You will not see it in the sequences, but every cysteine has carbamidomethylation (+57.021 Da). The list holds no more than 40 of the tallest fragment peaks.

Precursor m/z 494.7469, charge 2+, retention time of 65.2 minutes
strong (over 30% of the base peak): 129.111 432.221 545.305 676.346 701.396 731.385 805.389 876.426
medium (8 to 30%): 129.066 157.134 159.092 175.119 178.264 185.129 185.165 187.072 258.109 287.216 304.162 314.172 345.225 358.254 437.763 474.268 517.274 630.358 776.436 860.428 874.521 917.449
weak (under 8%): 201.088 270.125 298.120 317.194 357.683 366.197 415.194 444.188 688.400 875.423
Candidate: AGEWLQER
Assignment confidence: 99%
PTMs: none
Calculated mass: 987.4774 Da
Precursor error: +1.9 ppm
Share of listed intensity explained: 42%
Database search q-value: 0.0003
Protein: non-specific protein-tyrosine kinase (pssP, Q2K589)
Residues: 219-226
Organism: Rhizobium etli
Residues the ladder does not order: none
Fragment matches: y_1 175.119 | y_2 304.162 | y_3 432.221 | y_4 545.305 | y_5 731.385 | y_5^2+ 366.197 | y_6 860.428 | y_7 917.449 | b_2 129.066 | b_3 258.109 | b_4 444.188 | y_3-NH3 415.194 | y_5-NH3^2+ 357.683 | int. GE 187.072 | Imm-W 159.092

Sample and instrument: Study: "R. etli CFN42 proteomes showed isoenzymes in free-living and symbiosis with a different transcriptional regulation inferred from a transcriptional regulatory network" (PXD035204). Taxonomy: Rhizobium etli CFN 42. The sample: strain: CFN42; material: free-living cells; setting: free-living culture; time: 6 h growth; medium: minimal medium with ammonium chloride and succinate. Proteolysis was carried out with trypsin. Tandem mass spectra were obtained on LTQ by means of HCD fragmentation.